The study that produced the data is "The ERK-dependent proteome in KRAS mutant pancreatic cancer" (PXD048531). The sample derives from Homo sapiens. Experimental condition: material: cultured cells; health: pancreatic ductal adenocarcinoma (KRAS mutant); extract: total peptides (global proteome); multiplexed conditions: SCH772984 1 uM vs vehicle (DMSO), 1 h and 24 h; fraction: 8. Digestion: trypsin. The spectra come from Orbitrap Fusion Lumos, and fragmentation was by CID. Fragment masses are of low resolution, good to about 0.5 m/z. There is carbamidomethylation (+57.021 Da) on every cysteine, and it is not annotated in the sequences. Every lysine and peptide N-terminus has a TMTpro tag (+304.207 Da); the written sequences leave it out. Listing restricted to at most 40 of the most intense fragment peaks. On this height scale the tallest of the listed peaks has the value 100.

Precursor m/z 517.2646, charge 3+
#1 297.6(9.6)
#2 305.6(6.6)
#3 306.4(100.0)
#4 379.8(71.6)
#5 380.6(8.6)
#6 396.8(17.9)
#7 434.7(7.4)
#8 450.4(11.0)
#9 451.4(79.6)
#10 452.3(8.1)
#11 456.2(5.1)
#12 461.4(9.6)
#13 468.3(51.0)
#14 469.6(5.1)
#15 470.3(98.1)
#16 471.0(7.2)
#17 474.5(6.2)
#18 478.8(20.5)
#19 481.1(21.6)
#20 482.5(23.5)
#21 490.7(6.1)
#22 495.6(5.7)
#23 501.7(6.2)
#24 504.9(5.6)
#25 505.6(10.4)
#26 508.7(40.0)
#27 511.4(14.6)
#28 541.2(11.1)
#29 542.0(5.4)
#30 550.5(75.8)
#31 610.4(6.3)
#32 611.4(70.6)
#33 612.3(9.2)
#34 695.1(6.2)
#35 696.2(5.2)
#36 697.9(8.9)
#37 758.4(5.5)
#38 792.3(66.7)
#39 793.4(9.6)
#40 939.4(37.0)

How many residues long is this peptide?
Residue count: 7.

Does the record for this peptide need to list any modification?
Modifications to report: none.

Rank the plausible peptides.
{"ENDEFCK": "very strong"}

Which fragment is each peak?
y2^2+	306.4
b5^2+	470.3
y1	451.4
b6^2+	550.5
y3^2+	379.8
y2	611.4
b4	792.3
b5	939.4
b4^2+	396.8
prec-18^3+	511.4
b6-18^2+	541.2
b4 iso1	793.4
b5-18^2+	461.4
y2 iso1	612.3
y1 iso1	452.3
y5^2+	501.7
y3	758.4